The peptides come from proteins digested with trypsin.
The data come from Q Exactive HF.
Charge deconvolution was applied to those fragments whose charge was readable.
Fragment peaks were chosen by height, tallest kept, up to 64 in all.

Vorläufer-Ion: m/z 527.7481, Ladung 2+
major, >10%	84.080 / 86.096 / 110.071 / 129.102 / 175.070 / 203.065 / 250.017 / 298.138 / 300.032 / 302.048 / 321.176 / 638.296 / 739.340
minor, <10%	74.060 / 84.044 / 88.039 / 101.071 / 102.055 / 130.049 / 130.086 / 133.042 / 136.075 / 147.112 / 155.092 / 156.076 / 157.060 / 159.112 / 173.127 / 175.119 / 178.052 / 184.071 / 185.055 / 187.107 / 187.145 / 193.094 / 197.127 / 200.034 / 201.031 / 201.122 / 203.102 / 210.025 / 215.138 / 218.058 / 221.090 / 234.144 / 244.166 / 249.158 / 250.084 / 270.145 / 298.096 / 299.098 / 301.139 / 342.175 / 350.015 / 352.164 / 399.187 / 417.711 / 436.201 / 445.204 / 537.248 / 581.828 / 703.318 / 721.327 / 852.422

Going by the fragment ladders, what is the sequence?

Precursor m/z = 527.7481, charge = 2+, neutral mass = 1053.482 Da.

Here is the y series, read from the C-terminus and starting from water plus a proton (19.018):
y1 147.112: +128.094 = K
y2 234.144: +87.032 = S
y3 321.176: +87.032 = S
y4 436.201: +115.025 = D
y5 537.248: +101.047 = T
y6 638.296: +101.048 = T
y7 739.340: +101.044 = T
y8 852.422: +113.082 = L/I
Gap between the last y ion and the whole peptide (MH+): 202.07 = a mass that would fit A + M, or D + S

Partial sequence: <gap 202.07>LTTTDSSK. I and L are not distinguished.

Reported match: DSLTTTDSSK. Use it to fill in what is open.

202.07: DS, 202.059 by calculation
Its calculated mass is 1053.483 Da, and the precursor gives 1053.482.

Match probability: 99%
Ions assigned: immonium T 74.060, immonium K-17 84.080, immonium L/I 86.096, a1 88.039, y1-18 129.102, y1-17 130.086, y1 147.112, int. SL-28 173.127, a2 175.070, b2-18 185.055, int. LT-28 187.145, int. LT-18 197.127, int. SL 201.122, b2 203.065, int. TT 203.102, int. LT 215.138, y2 234.144, b3-18 298.138, y3 321.176, b4-18 399.187, y8-18^2 417.711, y4 436.201, y5 537.248, y6 638.296, y7-18 721.327, y7 739.340, y8 852.422